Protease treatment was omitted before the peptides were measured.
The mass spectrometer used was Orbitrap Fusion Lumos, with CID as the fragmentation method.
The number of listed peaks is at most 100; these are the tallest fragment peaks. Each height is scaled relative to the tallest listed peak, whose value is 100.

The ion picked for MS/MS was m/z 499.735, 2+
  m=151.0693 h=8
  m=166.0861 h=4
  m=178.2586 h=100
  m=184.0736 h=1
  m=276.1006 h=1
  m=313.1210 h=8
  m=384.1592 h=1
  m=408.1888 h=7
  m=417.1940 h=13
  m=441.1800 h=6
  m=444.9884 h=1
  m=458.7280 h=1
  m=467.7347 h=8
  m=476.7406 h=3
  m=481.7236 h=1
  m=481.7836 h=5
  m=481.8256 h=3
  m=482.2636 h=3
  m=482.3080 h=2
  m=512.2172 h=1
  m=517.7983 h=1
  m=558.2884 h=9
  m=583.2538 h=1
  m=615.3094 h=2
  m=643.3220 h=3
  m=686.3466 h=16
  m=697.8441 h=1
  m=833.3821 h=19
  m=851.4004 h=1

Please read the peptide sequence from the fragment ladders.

At charge 2+, a precursor m/z of 499.735 gives a neutral mass of 997.455 Da.

y ladder (C-terminus first), start = water + proton (19.018):
y1 166.0861: +147.0683 = F
y2 313.1210: +147.0349 = M(+15.99)
y3 384.1592: +71.0382 = A
y4 441.1800: +57.0208 = G
y5 512.2172: +71.0372 = A
y6 583.2538: +71.0366 = A
Last y ion to whole peptide (MH+): 415.21 = an unread stretch

b series, N-terminal end first, starting from the mass of a proton (1.007):
b ion 558.2884: +557.2811 = an unread stretch
b ion 615.3094: +57.0210 = G
b ion 686.3466: +71.0372 = A
b ion 833.3821: +147.0355 = M(+15.99)
What remains between the final b ion and the whole peptide (MH+, less water)? 147.07 = F

Together the steps give <gap 415.21>AAGAM(ox)F, with each open stretch written as its mass.

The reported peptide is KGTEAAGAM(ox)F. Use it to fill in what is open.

KGTE accounts for the 415.21 gap (calc. 415.207).
Its calculated mass is 997.454 Da, and the precursor gives 997.455.

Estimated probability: 99%
Marked peaks:
ion	m/z
y(1)	166.0861
int GAM(ox)	276.1006
y(2)	313.1210
y(3)	384.1592
b(9)-H2O^2+	408.1888
b(9)^2+	417.1940
y(4)	441.1800
prec-CH4SO^2+	467.7347
y(5)	512.2172
b(6)	558.2884
y(6)	583.2538
b(7)	615.3094
b(8)	686.3466
b(9)	833.3821